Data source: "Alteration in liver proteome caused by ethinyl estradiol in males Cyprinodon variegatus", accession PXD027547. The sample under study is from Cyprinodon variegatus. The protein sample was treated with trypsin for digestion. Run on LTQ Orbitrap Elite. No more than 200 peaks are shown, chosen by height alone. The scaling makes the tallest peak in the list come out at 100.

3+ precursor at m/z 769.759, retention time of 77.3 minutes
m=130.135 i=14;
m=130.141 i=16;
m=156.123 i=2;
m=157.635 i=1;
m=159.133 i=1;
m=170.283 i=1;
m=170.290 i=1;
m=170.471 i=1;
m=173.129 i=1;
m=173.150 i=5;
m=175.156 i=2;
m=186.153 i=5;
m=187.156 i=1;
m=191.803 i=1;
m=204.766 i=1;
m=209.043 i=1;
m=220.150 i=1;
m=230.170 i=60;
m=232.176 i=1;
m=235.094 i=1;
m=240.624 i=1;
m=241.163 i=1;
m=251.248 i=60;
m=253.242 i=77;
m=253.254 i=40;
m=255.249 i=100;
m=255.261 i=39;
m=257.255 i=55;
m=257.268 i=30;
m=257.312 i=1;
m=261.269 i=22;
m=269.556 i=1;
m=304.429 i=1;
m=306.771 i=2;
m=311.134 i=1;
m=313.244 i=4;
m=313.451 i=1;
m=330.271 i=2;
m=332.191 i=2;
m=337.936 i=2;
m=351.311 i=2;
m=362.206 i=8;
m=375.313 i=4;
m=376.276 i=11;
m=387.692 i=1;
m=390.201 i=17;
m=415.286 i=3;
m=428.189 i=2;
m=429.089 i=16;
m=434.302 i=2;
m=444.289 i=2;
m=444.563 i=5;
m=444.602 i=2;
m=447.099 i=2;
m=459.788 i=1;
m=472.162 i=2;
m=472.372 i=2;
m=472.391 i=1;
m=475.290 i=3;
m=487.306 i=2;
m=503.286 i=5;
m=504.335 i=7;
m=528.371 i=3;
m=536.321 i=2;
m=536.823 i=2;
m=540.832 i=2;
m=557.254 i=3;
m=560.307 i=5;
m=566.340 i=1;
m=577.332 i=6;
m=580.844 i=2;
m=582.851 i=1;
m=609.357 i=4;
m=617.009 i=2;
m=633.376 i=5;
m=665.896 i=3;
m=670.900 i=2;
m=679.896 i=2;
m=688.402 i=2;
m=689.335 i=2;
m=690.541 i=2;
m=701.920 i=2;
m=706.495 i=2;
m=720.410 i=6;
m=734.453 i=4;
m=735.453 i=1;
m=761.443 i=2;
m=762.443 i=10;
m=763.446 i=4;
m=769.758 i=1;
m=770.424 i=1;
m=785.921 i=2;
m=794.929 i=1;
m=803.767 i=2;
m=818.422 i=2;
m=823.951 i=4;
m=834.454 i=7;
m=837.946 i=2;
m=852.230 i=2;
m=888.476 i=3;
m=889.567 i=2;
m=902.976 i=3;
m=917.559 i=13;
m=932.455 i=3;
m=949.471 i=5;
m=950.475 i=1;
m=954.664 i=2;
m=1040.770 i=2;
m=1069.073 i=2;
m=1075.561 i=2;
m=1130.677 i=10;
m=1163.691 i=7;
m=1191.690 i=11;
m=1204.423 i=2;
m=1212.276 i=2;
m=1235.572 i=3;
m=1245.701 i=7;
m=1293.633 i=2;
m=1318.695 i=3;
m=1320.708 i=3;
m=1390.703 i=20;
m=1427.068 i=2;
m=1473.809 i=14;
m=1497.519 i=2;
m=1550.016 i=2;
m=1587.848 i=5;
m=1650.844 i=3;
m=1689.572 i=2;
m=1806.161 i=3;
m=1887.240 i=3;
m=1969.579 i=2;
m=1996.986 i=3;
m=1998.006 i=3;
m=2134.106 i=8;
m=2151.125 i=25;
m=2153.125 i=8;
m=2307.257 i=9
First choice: [TMT6plex]-C[Carbamidomethyl]IGK[TMT6plex]PGSSLDNSEQK[TMT6plex]
Estimated confidence: 99%
Mods: a TMT 6/10/11-plex tag on the N-terminus, carbamidomethylation on C1, a TMT 6/10/11-plex tag on K4 and a TMT 6/10/11-plex tag on K15; Chemical formula: C89[13C]12H170N23[15N]3O32S; Monoisotopic mass: 2306.2509 Da; Intensity explained: 26%; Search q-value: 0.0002; Taxon: Cyprinodon variegatus; Residues the ladder does not order: none
Fragment ions: 230.17 [intact tag], 1390.70 [y11], 390.20 [b1], 130.14 [reporter], 1473.81 [b10], 130.14 [reporter], 917.56 [b4], 376.28 [y1], 2307.26 [precursor], 362.21 [a1], 834.45 [y5], 1245.70 [b8], 504.34 [y2], 720.41 [y4], 1587.85 [b11], 503.29 [b2], 560.31 [b3], 633.38 [y3], 949.47 [y6], 475.29 [a2], 932.46 [y6-NH3], 1293.63 [y10], 785.92 [b11-NH3²⁺], 889.57 [a4], 679.90 [b9²⁺], 670.90 [b9-H2O²⁺], 837.95 [b12²⁺], 487.31 [y2-NH3], 536.32 [b6²⁺], 769.76 [precursor³⁺], 950.48 [y6 isotope]